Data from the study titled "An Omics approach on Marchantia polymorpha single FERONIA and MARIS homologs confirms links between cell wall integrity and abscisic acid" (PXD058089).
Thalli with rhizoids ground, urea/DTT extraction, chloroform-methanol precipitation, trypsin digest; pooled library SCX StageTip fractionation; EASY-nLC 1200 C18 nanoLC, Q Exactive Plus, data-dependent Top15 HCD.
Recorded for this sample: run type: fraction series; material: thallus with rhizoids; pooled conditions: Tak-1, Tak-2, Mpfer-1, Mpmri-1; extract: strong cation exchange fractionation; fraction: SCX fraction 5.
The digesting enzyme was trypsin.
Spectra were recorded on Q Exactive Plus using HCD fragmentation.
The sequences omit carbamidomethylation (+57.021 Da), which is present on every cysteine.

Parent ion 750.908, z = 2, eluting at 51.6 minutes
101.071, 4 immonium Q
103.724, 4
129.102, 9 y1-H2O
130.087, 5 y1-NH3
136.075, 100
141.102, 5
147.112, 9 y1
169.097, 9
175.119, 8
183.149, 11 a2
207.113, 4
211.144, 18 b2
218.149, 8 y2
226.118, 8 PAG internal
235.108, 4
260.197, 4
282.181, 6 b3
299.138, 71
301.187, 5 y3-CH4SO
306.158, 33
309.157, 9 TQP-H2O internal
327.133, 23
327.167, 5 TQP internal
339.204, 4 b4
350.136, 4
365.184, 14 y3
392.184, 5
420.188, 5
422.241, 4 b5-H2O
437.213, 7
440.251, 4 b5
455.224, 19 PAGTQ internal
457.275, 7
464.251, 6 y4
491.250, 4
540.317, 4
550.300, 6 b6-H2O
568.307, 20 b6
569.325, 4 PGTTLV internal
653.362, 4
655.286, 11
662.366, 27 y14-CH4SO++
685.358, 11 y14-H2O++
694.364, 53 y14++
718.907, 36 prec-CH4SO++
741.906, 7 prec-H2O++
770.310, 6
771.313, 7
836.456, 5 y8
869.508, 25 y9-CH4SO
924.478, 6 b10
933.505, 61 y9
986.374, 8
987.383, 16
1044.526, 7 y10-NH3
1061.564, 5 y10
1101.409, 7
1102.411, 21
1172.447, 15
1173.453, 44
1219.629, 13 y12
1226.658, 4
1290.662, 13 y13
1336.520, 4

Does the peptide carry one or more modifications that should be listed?
Yes. Modification entry: oxidation on M13.

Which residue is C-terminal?
K, that is, lysine.

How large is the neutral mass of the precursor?
1499.801 Da, which is the difference m/z − 1.00728 multiplied by 2.

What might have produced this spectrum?
1. IPAGTQPGTTLVM[+15.9949]AK 99%
Apparently also in the isolation window: YYADSEDAYDMR (2+), giving y1 = 175.119; y2 = 306.158; b2 = 327.133; y5 = 655.286; y6 = 770.310; y9 = 1101.409; y10 = 1172.447